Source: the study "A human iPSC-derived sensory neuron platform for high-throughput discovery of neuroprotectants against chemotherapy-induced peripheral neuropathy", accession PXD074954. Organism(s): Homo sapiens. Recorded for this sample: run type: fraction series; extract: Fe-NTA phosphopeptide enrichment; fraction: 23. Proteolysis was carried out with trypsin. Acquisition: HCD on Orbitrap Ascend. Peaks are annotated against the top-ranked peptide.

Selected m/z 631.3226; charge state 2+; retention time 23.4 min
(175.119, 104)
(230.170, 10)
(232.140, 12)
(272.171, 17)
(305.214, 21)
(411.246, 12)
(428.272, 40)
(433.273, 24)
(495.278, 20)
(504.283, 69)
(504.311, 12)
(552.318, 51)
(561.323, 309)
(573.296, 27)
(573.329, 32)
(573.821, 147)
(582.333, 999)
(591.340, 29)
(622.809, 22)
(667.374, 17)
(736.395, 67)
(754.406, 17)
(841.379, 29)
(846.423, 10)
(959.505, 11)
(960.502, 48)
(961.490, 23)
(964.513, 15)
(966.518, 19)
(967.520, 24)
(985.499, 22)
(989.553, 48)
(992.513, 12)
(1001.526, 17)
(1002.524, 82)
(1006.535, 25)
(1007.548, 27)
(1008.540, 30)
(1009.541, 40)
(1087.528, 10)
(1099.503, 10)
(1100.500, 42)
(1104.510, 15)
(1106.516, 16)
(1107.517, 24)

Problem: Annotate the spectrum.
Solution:
* 175.119 = y1
* 428.272 = y3
* 433.273 = b1
* 504.311 = b2
* 667.374 = b3
* 1087.528 = b6
* 411.246 = y3-NH3
* 736.395 = b4-H3PO4
* 989.553 = b6-H3PO4
* 495.278 = b6-H3PO4^2+
* 582.333 = prec-H3PO4^2+
* 622.809 = prec-NH3^2+
* 305.214 = whole tag

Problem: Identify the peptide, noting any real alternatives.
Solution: (+304.21)-QAYS(+79.97)PRR
How sure: 0.99

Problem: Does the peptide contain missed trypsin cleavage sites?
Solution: Missed after R6; count 1.